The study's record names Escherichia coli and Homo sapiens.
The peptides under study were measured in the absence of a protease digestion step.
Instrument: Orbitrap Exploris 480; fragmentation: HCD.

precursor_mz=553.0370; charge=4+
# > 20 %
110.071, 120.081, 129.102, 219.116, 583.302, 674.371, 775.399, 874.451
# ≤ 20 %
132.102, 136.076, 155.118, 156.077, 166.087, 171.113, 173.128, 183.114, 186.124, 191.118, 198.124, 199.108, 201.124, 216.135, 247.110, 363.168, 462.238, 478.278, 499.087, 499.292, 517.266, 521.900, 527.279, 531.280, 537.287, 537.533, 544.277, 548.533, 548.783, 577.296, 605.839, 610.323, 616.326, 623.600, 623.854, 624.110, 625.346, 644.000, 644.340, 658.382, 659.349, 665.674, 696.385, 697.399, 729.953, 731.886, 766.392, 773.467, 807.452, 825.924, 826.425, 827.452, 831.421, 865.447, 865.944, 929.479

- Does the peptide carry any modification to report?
  Yes. Present: oxidation on M3.

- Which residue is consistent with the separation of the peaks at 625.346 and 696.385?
  gap=71.039; residue=alanine (A); residue mass=71.037

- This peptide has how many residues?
  Peptide length = 19 residues.

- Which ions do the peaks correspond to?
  {"166.087": "y1", "478.278": "y4", "625.346": "y5", "696.385": "y6", "610.323": "y10^2", "674.371": "y11^2", "731.886": "y12^2", "775.399": "y13^2", "517.266": "y13^3", "825.924": "y14^2", "874.451": "y15^2", "583.302": "y15^3", "616.326": "y16^3", "531.280": "y18^4", "216.135": "b2", "363.168": "b3", "462.238": "b4", "766.392": "y13-H2O^2", "865.447": "y15-H2O^2", "865.944": "y15-NH3^2", "198.124": "b2-H2O", "199.108": "b2-NH3", "548.533": "precursor-H2O^4", "548.783": "precursor-NH3^4", "186.124": "internal-KG", "219.116": "internal-M(ox)V-CO", "247.110": "internal-M(ox)V", "120.081": "immonium F", "136.076": "immonium Y", "826.425": "y14^2 M+1"}

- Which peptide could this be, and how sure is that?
  SKM(ox)VPTSDKGRFYAFGRVF, firm